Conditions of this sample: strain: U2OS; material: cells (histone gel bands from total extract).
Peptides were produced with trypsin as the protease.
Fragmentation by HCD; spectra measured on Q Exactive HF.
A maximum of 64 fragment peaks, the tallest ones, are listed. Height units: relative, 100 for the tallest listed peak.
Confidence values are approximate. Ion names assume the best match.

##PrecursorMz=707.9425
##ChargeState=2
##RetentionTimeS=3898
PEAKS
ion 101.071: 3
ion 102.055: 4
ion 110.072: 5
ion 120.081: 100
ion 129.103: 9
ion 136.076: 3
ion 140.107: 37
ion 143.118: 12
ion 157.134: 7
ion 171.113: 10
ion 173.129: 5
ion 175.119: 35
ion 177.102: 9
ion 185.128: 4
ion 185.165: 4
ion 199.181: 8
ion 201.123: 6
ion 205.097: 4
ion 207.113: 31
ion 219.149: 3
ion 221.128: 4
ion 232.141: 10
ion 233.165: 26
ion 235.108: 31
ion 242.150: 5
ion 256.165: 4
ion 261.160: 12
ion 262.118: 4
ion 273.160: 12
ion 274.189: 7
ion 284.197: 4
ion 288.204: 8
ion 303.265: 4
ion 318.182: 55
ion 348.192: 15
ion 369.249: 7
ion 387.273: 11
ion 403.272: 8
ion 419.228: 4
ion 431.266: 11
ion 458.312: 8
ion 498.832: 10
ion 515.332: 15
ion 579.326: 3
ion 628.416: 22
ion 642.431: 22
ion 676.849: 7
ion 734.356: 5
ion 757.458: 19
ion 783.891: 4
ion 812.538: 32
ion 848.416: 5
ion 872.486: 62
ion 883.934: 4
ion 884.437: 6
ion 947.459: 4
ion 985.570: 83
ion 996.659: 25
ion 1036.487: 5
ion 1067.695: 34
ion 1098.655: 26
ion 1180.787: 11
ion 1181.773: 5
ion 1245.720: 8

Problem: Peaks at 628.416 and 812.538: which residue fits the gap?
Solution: Between the peaks lies a gap of 184.122, matching lysine (K) with propionylation, for which the residue mass is 184.121.

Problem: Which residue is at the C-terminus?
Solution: Arginine (R)

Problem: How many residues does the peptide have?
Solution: It contains 11 residues.

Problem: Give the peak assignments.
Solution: 101.07 Q immonium; 120.08 F immonium; 175.12 y1; 207.11 a2; 235.11 b2; 274.19 y2; 348.19 b3; 369.25 LAK[Propionyl] internal; 387.27 y3; 419.23 b4; 498.83 y7^2; 515.33 y4; 628.42 y5; 812.54 y6; 996.66 y7; 1067.70 y8; 1180.79 y9

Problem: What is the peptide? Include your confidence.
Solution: SFLAK[Propionyl]K[Propionyl]LQLVR
Probability: 90%
Other contenders: none found

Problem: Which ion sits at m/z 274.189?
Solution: What appears at m/z 274.189 is y2, namely the last 2 residues (VR), charge 1+.

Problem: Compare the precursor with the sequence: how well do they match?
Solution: Error in ppm: -0.2 (calculated m/z 707.9427).

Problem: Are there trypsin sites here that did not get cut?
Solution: There are none.